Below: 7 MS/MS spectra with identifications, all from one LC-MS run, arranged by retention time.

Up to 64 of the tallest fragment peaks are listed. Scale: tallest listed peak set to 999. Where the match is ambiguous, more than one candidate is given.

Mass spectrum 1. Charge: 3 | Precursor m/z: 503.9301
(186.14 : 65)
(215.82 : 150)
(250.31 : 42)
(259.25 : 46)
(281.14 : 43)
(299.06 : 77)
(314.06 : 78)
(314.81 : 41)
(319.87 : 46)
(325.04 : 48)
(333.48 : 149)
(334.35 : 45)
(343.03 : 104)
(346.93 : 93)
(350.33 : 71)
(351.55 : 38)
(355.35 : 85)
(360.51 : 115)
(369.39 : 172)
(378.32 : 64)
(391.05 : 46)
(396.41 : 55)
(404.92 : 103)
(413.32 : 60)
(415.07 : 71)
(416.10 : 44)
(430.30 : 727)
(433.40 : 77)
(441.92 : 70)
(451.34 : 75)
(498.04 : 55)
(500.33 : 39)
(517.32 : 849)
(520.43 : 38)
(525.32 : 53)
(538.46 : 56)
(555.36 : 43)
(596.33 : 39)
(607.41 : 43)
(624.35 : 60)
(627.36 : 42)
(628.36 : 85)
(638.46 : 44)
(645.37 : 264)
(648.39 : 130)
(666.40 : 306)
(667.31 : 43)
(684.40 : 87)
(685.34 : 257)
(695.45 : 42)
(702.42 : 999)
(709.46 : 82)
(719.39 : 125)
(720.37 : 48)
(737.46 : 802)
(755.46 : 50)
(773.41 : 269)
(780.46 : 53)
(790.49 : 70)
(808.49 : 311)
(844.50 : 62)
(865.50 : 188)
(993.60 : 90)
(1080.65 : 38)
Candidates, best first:
  LVHTSQAAGQSPSAR (99%)
Calculated monoisotopic mass: 1508.7696 Da; Bonds covered: 9 of 14
Assigned peaks: 215.82 = y4++; 259.25 = y5++; 350.33 = b3; 360.51 = b7-H2O++; 369.39 = b7++; 404.92 = b8++; 430.30 = y4; 451.34 = b4; 500.33 = y5-NH3; 517.32 = y5; 520.43 = b5-H2O; 538.46 = b5; 627.36 = y6-H2O; 628.36 = y6-NH3; 638.46 = a6; 645.37 = y6; 648.39 = b6-H2O; 666.40 = b6; 667.31 = b6 isotope; 684.40 = y7-H2O; 685.34 = y7-NH3; 702.42 = y7; 709.46 = a7; 719.39 = b7-H2O; 720.37 = b7-H2O isotope; 737.46 = b7; 755.46 = y8-H2O; 773.41 = y8; 790.49 = b8-H2O; 808.49 = b8; 844.50 = y9; 865.50 = b9; 993.60 = b10; 1080.65 = b11

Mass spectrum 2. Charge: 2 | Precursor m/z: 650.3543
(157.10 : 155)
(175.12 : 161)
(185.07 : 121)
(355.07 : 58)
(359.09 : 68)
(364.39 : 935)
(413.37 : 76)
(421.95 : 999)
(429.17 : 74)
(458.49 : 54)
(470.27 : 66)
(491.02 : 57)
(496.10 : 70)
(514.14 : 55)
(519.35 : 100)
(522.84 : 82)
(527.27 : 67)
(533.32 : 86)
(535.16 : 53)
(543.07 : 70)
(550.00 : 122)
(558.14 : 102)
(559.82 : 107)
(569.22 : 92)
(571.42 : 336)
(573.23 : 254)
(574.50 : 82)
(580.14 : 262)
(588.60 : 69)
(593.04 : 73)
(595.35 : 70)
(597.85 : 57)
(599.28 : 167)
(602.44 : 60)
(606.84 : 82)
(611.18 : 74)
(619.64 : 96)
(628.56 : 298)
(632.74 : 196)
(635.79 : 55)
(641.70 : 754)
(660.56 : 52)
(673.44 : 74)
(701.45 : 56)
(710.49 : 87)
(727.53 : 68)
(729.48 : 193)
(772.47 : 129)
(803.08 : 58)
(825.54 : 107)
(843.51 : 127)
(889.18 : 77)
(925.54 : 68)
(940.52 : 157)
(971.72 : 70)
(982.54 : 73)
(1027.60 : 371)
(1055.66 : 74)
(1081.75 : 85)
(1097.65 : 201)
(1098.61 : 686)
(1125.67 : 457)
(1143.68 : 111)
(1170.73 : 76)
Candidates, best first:
  ALASDDRPVTVR (99%)
Calculated monoisotopic mass: 1298.6943 Da; Bonds covered: 7 of 11
Assigned peaks: 157.10 = y1-H2O or a2; 175.12 = y1; 185.07 = b2; 364.39 = y6++; 421.95 = y7++; 470.27 = y8-H2O++; 522.84 = y9++; 571.42 = y5; 573.23 = b6; 641.70 = precursor-H2O++; 701.45 = a7; 710.49 = y6-NH3; 727.53 = y6; 729.48 = b7; 825.54 = y7-NH3; 925.54 = b9; 940.52 = y8-NH3; 1097.65 = a11 or y10-H2O; 1098.61 = y10-NH3; 1125.67 = b11

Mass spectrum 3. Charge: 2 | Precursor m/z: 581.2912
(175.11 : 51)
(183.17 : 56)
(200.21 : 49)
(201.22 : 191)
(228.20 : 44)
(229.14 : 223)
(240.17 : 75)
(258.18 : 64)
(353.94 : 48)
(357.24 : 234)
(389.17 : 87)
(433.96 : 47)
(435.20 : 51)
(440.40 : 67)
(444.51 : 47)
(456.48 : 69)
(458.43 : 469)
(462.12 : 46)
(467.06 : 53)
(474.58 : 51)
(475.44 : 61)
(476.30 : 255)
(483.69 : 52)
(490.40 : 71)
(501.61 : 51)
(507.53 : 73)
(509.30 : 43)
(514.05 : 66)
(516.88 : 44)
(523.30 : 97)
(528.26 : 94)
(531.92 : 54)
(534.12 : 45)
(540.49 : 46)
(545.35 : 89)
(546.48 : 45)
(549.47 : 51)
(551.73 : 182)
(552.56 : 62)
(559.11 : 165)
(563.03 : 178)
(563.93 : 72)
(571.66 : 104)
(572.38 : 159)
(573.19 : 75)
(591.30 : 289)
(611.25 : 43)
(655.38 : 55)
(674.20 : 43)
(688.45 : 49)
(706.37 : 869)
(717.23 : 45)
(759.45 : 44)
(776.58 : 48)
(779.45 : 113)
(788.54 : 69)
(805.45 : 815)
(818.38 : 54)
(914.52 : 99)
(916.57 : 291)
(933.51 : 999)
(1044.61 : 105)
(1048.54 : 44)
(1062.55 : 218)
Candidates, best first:
  VEQVDDSTLR (99%)
Calculated monoisotopic mass: 1160.5673 Da; Bonds covered: 8 of 9
Assigned peaks: 175.11 = y1; 201.22 = a2; 229.14 = b2; 357.24 = b3; 389.17 = y3; 458.43 = y8-H2O++; 476.30 = y4; 531.92 = y9++; 572.38 = precursor-H2O++; 591.30 = y5; 688.45 = y6-H2O; 706.37 = y6; 805.45 = y7; 916.57 = y8-NH3; 933.51 = y8; 1044.61 = y9-H2O; 1062.55 = y9

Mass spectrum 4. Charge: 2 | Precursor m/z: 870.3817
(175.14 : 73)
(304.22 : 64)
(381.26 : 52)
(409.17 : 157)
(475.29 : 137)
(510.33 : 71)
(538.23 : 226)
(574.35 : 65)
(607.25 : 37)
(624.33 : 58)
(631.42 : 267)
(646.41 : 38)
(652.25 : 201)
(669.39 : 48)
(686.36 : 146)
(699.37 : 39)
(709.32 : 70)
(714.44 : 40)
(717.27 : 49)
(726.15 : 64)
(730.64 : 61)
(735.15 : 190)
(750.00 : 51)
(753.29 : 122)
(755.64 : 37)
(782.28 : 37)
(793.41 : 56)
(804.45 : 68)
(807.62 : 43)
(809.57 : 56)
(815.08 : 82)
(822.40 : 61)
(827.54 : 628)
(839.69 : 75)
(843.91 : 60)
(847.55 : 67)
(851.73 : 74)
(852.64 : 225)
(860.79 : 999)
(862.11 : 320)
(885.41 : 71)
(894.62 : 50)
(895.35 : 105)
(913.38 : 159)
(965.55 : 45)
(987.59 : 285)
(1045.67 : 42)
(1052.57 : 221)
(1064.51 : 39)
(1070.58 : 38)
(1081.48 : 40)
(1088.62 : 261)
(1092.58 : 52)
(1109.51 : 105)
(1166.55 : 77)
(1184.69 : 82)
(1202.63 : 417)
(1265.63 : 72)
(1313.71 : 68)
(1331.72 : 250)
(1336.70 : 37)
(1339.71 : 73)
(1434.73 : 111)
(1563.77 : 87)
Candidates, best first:
  [Gln->pyro-Glu]-QC[Carbamidomethyl]HENTC[Carbamidomethyl]PVGVATQR (99%)
Calculated monoisotopic mass: 1738.7515 Da; Bonds covered: 12 of 14
Assigned peaks: 175.14 = y1; 381.26 = a3; 409.17 = b3; 475.29 = y4; 510.33 = a4; 538.23 = b4; 574.35 = y5; 624.33 = a5; 631.42 = y6; 652.25 = b5; 735.15 = y13++; 753.29 = b6; 809.57 = y8-H2O; 815.08 = y14++; 827.54 = y8; 885.41 = a7; 895.35 = b7-H2O; 913.38 = b7; 987.59 = y9; 1070.58 = y10-H2O; 1081.48 = a9; 1088.62 = y10; 1092.58 = b9-NH3; 1109.51 = b9; 1166.55 = b10; 1184.69 = y11-H2O; 1202.63 = y11; 1265.63 = b11; 1313.71 = y12-H2O; 1331.72 = y12; 1336.70 = b12

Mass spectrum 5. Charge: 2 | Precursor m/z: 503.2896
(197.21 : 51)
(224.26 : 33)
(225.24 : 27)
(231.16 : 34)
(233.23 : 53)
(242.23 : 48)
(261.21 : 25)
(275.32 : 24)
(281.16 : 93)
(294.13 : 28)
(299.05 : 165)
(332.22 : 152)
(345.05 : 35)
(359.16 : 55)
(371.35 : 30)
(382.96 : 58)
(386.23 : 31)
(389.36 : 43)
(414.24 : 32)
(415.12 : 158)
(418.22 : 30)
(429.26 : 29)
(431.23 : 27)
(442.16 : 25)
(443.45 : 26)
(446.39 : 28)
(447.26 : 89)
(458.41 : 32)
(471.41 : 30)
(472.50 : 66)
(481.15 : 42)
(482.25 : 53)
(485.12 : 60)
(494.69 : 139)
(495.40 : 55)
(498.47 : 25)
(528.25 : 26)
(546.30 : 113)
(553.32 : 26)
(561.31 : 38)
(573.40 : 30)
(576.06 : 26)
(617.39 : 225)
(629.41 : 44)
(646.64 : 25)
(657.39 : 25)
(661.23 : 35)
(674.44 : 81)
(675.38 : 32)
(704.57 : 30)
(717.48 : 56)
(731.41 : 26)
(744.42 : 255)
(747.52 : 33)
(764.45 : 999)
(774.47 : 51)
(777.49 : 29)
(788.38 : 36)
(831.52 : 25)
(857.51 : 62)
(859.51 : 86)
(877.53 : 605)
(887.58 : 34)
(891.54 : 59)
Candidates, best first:
  KLFAVDGGAK (99%)
Calculated monoisotopic mass: 1004.5655 Da; Bonds covered: 9 of 9
Assigned peaks: 242.23 = b2; 275.32 = y3; 332.22 = y4; 371.35 = b3-H2O; 389.36 = b3; 429.26 = y5-H2O; 447.26 = y5; 546.30 = y6; 617.39 = y7; 657.39 = b6-NH3; 674.44 = b6; 675.38 = b6 isotope; 731.41 = b7; 764.45 = y8; 788.38 = b8; 831.52 = a9; 859.51 = b9; 877.53 = y9

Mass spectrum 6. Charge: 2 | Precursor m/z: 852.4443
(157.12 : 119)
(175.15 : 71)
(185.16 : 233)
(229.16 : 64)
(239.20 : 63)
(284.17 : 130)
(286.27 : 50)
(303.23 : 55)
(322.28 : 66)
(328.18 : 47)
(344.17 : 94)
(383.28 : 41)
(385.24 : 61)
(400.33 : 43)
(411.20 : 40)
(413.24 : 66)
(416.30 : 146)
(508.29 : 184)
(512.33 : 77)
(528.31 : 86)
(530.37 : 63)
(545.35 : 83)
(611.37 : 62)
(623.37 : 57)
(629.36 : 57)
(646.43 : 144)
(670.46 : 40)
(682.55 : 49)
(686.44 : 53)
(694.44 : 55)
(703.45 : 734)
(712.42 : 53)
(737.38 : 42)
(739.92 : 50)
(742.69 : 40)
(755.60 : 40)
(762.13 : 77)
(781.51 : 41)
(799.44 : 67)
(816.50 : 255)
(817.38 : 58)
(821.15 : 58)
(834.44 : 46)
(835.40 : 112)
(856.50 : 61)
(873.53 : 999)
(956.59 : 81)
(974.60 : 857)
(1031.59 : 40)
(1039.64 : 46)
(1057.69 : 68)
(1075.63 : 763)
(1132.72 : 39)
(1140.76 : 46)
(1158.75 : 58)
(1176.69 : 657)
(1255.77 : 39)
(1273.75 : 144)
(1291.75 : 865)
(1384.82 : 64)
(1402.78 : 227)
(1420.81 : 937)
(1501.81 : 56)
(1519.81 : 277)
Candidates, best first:
  ALVEDTTTGLGTELQR (99%)
Calculated monoisotopic mass: 1702.8737 Da; Bonds covered: 14 of 15
Assigned peaks: 157.12 = y1-H2O or a2; 175.15 = y1; 185.16 = b2; 284.17 = b3; 286.27 = y2-NH3; 303.23 = y2; 385.24 = a4; 413.24 = b4; 416.30 = y3; 528.31 = b5; 545.35 = y4; 611.37 = b6-H2O; 646.43 = y5; 686.44 = y6-NH3; 703.45 = y6; 712.42 = b7-H2O; 799.44 = y7-NH3; 816.50 = y7; 817.38 = y7 isotope; 856.50 = y8-NH3; 873.53 = y8; 956.59 = y9-H2O; 974.60 = y9; 1057.69 = y10-H2O; 1075.63 = y10; 1158.75 = y11-H2O; 1176.69 = y11; 1273.75 = y12-H2O; 1291.75 = y12; 1402.78 = y13-H2O; 1420.81 = y13; 1519.81 = y14

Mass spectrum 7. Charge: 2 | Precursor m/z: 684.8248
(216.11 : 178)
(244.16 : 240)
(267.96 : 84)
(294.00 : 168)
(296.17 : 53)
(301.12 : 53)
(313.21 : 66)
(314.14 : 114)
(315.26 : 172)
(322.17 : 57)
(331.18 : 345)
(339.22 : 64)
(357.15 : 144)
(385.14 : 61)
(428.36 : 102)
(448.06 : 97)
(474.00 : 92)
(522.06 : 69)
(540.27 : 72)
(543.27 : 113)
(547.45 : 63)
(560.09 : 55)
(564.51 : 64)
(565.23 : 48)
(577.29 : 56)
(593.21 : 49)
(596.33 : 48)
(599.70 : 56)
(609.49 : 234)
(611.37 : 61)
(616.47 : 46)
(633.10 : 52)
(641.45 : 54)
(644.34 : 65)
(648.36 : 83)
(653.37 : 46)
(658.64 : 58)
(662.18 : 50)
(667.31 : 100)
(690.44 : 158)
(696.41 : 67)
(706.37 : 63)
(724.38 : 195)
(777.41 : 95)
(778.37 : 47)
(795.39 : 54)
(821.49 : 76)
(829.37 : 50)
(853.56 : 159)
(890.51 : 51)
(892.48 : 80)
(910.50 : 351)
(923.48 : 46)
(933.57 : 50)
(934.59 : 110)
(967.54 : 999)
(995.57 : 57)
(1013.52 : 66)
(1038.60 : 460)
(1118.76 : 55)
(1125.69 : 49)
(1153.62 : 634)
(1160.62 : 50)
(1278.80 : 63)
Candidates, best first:
  TNDAGGYFDLAPK (99%)
Calculated monoisotopic mass: 1367.6357 Da; Bonds covered: 10 of 12
Assigned peaks: 216.11 = b2; 244.16 = y2; 313.21 = b3-H2O; 314.14 = b3-NH3; 315.26 = y3; 331.18 = b3; 385.14 = b4-NH3; 428.36 = y4; 543.27 = y5; 577.29 = y11++; 690.44 = y6; 853.56 = y7; 892.48 = y8-H2O; 910.50 = y8; 923.48 = b9-H2O; 967.54 = y9; 1038.60 = y10; 1153.62 = y11

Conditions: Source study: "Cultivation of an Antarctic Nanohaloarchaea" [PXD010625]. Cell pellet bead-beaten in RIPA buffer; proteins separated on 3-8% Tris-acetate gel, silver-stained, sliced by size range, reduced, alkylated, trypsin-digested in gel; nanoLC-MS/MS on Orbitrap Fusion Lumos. Sample conditions: run type: fraction series; organism: Candidatus Nanohaloarchaeum antarcticus with Halorubrum lacusprofundi (enrichment co-culture); material: cells (whole cell protein extract); extract: SDS-PAGE gel slice, in-gel trypsin digest; fraction: gel slice 175-315 kDa. Protease used: trypsin. Tandem mass spectra were obtained on Orbitrap Fusion Lumos. MS2 resolution: low (0.5 m/z tolerance).